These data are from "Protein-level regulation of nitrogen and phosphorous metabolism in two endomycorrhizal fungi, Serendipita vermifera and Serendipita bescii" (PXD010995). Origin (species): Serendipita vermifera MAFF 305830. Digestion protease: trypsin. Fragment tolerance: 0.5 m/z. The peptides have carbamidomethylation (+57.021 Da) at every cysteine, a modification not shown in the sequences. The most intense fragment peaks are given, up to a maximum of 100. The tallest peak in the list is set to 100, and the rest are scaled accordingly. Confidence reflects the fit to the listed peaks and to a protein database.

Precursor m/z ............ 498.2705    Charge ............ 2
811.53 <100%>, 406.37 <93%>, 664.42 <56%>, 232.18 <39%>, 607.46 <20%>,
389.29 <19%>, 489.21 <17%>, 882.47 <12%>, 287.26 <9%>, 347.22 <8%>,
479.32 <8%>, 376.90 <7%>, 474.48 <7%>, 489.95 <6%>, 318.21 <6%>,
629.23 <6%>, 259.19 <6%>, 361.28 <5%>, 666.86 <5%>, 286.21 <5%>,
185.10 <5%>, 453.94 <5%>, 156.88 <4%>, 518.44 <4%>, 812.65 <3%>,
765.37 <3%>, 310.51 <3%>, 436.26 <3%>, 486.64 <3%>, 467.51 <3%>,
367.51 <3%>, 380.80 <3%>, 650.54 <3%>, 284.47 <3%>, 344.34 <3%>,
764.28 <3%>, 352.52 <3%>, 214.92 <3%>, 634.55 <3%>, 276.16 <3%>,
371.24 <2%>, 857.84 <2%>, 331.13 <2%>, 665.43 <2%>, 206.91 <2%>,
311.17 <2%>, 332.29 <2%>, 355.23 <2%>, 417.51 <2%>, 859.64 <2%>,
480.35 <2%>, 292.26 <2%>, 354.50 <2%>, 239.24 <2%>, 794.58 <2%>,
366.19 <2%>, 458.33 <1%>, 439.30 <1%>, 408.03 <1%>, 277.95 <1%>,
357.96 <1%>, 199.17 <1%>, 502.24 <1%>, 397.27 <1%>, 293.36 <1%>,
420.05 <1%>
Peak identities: 232.18 y2, 347.22 y3, 607.46 y5, 664.42 y6, 811.53 y7, 406.37 y7^2, 882.47 y8, 185.10 b2, 389.29 b4, 371.24 b4-18, 361.28 a4, 489.21 precursor-18^2, 665.43 y6 iso1, 812.65 y7 iso1
Possible peptides:
* IAFGLFDGR (70%)
* IAFGIFDGR (25%)